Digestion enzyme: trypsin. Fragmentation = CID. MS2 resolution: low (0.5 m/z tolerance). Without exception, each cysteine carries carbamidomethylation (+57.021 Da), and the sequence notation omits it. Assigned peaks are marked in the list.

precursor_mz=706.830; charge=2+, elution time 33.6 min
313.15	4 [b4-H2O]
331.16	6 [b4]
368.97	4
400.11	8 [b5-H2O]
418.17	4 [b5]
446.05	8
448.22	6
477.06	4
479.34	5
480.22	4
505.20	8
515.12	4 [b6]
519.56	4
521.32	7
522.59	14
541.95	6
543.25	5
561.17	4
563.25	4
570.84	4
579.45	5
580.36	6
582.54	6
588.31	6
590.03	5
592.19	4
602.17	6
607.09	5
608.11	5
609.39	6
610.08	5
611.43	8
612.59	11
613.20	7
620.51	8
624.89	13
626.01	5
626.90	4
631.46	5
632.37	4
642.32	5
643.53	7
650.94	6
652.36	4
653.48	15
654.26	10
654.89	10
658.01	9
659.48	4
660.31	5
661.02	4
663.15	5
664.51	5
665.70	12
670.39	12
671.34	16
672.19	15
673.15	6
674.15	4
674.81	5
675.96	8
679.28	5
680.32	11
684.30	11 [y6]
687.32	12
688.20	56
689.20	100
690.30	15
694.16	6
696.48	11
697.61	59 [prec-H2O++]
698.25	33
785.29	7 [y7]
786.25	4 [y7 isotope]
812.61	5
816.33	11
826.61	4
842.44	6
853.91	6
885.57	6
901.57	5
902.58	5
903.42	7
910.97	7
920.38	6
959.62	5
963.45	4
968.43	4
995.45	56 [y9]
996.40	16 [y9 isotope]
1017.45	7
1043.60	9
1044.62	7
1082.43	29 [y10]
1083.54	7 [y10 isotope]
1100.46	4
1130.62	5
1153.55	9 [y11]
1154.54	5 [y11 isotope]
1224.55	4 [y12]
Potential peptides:
#1 STAASPLTDDGYSK [0.99]
Mods: none
Elemental formula: C59H93N15O25
Matched intensity: 24%
Observed mass: 1411.645 Da
Order not shown by the fragments: S1-T2, D9-K14